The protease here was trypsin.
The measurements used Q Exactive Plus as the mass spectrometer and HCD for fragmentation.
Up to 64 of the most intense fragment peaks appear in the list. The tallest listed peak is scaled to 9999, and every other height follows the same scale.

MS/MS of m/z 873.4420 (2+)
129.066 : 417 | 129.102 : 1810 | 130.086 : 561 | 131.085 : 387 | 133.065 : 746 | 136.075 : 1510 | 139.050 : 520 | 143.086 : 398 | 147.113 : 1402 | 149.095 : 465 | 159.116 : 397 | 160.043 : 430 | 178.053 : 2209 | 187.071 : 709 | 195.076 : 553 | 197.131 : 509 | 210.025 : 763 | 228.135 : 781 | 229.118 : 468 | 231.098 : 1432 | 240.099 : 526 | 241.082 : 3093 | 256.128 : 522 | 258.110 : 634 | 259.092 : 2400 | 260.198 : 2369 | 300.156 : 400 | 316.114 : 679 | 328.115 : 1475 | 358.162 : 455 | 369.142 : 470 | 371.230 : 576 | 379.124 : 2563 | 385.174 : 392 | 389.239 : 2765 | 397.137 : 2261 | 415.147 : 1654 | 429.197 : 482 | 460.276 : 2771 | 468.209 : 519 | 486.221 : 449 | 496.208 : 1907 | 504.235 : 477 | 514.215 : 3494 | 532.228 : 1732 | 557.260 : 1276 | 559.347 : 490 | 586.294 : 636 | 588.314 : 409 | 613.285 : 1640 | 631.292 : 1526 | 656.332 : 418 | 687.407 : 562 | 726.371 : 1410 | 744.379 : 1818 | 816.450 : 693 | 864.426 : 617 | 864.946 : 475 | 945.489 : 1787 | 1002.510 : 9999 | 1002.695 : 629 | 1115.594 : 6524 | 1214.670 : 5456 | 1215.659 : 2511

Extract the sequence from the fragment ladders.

Precursor: m/z 873.4420; charge: 2+; neutral mass: 1744.869 Da.

Start at 19.018 (water plus a proton) and follow the y series from the C-terminus:
y1 147.113: +128.095 = K
y2 260.198: +113.085 = L/I
y3 389.239: +129.041 = E
y4 460.276: +71.037 = A
y5 559.347: +99.071 = V
y6 687.407: +128.060 = Q
y7 816.450: +129.043 = E
y8 945.489: +129.039 = E
y9 1002.510: +57.021 = G
y10 1115.594: +113.084 = L/I
y11 1214.670: +99.076 = V
Gap from the last y ion to MH+: 531.21 = an unassigned stretch

The b-ion series, read from the N-terminus, with a start of 1.007 (one proton):
b2 259.092: +258.085 = a gap consistent with E + E
b? 532.228: +273.136 = an unassigned stretch
b? 631.292: +99.064 = V
b? 744.379: +113.087 = L/I

Reading, N- to C-terminus: <gap 258.085><gap 273.136>VLGEEQVAELK (unresolved stretches are given as masses). Any L could be I.

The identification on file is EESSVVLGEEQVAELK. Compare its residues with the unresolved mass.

258.085 = EE (calculated 258.085)
273.136 = SSV (calculated 273.132)
The peptide's calculated mass is 1744.873 Da.

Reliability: 0.99
Peak annotations:
y9: 1002.510
y10: 1115.594
y11: 1214.670
b5-H2O: 514.215
b2-H2O: 241.082
y4: 460.276
y3: 389.239
b2: 259.092
y2: 260.198
b7: 744.379
y1-H2O: 129.102
y8: 945.489
b5: 532.228
b4-H2O: 415.147
b6-H2O: 613.285
b6: 631.292
b3-H2O: 328.115
a2: 231.098
b7-H2O: 726.371
y1: 147.113
internal QV: 228.135
internal GE: 187.071
y7: 816.450
internal GEE: 316.114
internal EQ: 258.110
precursor-H2O 2+: 864.426
y3-H2O: 371.230
y6: 687.407
y1-NH3: 130.086
internal EQ-H2O: 240.099
y5: 559.347
internal LGEE: 429.197
internal EEQV: 486.221
internal LGE: 300.156